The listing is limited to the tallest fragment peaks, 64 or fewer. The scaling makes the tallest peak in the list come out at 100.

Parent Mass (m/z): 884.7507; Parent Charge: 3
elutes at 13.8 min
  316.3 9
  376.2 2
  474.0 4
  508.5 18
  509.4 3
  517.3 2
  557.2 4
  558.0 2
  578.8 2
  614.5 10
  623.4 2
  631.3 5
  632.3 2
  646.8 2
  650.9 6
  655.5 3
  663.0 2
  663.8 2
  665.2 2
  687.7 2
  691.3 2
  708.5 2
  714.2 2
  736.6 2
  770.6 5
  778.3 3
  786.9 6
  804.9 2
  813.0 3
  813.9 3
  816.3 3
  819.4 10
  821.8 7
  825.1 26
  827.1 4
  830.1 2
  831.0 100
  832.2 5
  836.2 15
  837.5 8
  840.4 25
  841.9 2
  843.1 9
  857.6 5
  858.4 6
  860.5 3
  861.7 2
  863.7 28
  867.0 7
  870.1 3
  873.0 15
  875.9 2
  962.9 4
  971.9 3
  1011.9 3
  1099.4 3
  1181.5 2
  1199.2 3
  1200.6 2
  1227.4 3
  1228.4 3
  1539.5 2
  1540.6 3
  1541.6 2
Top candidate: [TMT6plex]-VM[Oxidation]HTQC[Carbamidomethyl]HSTPDS[Phospho]AEDVRK[TMT6plex] (prob. 60%) / [TMT6plex]-VM[Oxidation]HTQC[Carbamidomethyl]HST[Phospho]PDSAEDVRK[TMT6plex] (prob. 25%) / [TMT6plex]-VM[Oxidation]HTQC[Carbamidomethyl]HS[Phospho]TPDSAEDVRK[TMT6plex] (prob. 10%)
Taxon: Mus musculus
Observed mass: 2651.230 Da
Matched peaks (best match):
y1	376.2
y3	631.3
y3^2+	316.3
y6^2+	474.0
y8	1228.4
b11	1539.5
b11^2+	770.6
y5-NH3	858.4
y11-H3PO4^2+	708.5
b13-H3PO4^2+	840.4
b15-H3PO4^2+	962.9
y3 13C	632.3

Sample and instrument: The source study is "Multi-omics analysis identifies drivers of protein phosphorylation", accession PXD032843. Sample organism: Mus musculus. The sample: strain: Collaborative Cross strains (mixed in multiplex); material: liver; treatment: fasted 6 hours; extract: Fe-NTA phosphopeptide enrichment; multiplexed samples: male and female mice of 58 Collaborative Cross strains plus pooled reference. The digestion used trypsin. Tandem mass spectra were obtained by CID. Fragment m/z values are accurate only to about 0.5.